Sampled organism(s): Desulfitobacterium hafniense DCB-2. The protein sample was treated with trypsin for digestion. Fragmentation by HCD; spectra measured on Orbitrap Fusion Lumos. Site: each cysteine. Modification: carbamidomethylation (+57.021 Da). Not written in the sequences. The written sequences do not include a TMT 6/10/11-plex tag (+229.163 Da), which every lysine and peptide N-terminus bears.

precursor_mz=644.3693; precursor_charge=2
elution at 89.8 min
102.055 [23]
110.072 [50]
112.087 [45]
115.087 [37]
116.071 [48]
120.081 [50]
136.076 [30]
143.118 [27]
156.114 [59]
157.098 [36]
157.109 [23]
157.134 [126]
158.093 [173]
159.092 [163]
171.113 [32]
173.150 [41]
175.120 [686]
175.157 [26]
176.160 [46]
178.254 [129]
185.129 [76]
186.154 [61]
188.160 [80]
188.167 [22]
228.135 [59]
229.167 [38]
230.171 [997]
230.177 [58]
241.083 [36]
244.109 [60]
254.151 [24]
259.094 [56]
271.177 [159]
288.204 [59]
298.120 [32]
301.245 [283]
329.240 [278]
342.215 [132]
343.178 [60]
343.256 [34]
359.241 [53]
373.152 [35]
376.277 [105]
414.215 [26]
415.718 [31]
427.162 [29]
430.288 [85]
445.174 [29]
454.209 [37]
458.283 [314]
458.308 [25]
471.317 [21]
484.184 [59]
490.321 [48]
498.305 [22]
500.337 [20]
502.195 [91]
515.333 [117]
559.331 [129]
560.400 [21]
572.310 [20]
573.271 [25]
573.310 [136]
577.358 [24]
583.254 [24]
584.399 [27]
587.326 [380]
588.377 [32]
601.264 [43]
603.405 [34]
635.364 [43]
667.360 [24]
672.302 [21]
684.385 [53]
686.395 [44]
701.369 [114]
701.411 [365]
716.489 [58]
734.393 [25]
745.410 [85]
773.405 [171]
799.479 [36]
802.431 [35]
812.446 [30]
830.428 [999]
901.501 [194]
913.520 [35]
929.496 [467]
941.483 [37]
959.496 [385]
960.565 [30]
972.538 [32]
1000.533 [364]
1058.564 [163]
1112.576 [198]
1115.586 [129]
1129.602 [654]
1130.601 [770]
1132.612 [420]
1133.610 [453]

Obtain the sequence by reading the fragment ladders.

At charge 2+, a precursor m/z of 644.3693 gives a neutral mass of 1286.724 Da.

y ladder, read from the C-terminal end, beginning with water plus a proton (19.018):
y1 175.120: +156.102 = R
y2 288.204: +113.084 = L/I
y3 359.241: +71.037 = A
y4 458.308: +99.067 = V
y5 515.333: +57.025 = G
y6 701.411: +186.078 = W
y8 959.496: +258.085 = a gap consistent with E + E
From the final y ion to the whole peptide (MH+): 328.24 = V with the terminal +229.16

b series, N-terminal residue first, counted from a proton (1.007):
b1 329.240: +328.233 = V with the terminal +229.16
b2 458.283: +129.043 = E
b3 587.326: +129.043 = E
b4 773.405: +186.079 = W
b5 830.428: +57.023 = G
b6 929.496: +99.068 = V
b7 1000.533: +71.037 = A
Subtract the last b ion from the whole peptide (MH+, less water): 269.19 = a gap that could be L/I + R

The assignment is VEEWGVALR, and calculation gives its mass as 1286.719 Da. Note that the steps do not separate L from I.

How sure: confident, 99%
Fragment annotation:
m/z 102.055: immonium E
m/z 112.087: immonium R-NH3
m/z 143.118: int(VA-CO)
m/z 157.098: int(GV)
m/z 157.109: y1-H2O
m/z 157.134: int(AL-CO)
m/z 158.093: y1-NH3
m/z 159.092: immonium W
m/z 171.113: int(VA)
m/z 175.120: y1
m/z 185.129: int(AL)
m/z 228.135: int(GVA)
m/z 230.171: cleaved tag
m/z 241.083: int(EE-H2O)
m/z 244.109: int(WG)
m/z 259.094: int(EE)
m/z 271.177: y2-NH3
m/z 288.204: y2
m/z 301.245: a1
m/z 329.240: b1
m/z 342.215: y3-NH3
m/z 343.178: int(WGV)
m/z 359.241: y3
m/z 373.152: int(EWG)
m/z 414.215: int(WGVA)
m/z 427.162: int(EEW-H2O)
m/z 430.288: a2
m/z 445.174: int(EEW)
m/z 458.283: b2
m/z 458.308: y4
m/z 498.305: y5-NH3
m/z 502.195: int(EEWG)
m/z 515.333: y5
m/z 559.331: a3
m/z 587.326: b3
m/z 635.364: p-H2O²⁺
m/z 684.385: y6-NH3
m/z 701.411: y6
m/z 745.410: a4
m/z 773.405: b4
m/z 802.431: a5
m/z 812.446: y7-H2O
m/z 830.428: b5
m/z 901.501: a6
m/z 929.496: b6
m/z 941.483: y8-H2O
m/z 959.496: y8
m/z 972.538: a7
m/z 1000.533: b7